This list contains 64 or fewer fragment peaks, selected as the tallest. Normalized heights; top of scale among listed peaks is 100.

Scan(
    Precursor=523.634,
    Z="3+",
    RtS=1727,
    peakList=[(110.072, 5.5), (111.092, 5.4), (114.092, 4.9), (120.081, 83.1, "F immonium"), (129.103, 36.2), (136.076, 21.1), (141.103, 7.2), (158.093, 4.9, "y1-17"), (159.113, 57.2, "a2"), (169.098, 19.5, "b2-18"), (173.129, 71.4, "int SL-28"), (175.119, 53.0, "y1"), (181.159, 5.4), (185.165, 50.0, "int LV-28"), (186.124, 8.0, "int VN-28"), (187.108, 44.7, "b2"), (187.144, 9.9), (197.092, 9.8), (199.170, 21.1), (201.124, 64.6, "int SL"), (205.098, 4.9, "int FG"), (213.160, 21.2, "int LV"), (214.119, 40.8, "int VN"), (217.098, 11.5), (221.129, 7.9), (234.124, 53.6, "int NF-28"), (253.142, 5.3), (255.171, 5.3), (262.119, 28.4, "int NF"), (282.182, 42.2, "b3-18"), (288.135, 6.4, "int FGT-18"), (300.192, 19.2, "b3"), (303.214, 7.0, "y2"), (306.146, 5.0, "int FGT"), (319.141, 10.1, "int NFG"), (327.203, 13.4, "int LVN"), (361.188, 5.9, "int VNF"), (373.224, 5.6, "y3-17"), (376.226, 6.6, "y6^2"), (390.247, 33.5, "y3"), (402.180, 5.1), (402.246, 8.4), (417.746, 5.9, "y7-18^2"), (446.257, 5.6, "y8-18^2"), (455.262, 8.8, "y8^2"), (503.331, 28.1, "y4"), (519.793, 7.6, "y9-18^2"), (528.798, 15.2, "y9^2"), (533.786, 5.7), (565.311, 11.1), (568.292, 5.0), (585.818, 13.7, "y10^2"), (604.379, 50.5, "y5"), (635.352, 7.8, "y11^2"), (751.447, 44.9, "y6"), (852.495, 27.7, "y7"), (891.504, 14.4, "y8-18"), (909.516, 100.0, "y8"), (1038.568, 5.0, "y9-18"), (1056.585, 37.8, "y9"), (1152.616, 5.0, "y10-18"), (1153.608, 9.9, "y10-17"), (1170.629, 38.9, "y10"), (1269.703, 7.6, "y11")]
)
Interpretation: VSLVNFGTFTISKR (confident)
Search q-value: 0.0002 | Protein match: HU, DNA-binding transcriptional regulator, beta subunit (hupB, A0A0K2G735) | Protein positions: 42-55

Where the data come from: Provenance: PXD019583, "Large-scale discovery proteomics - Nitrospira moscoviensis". This one is from Nitrospira moscoviensis. Recorded for this sample: strain: M-1; genome: NZ_CP011801.1; material: cells; medium: NOB mineral salts medium with nitrite; setting: membrane bioreactor, steady state; extract: membrane protein fraction (DDM solubilised). Proteolysis was carried out with trypsin. These spectra were measured on Q Exactive.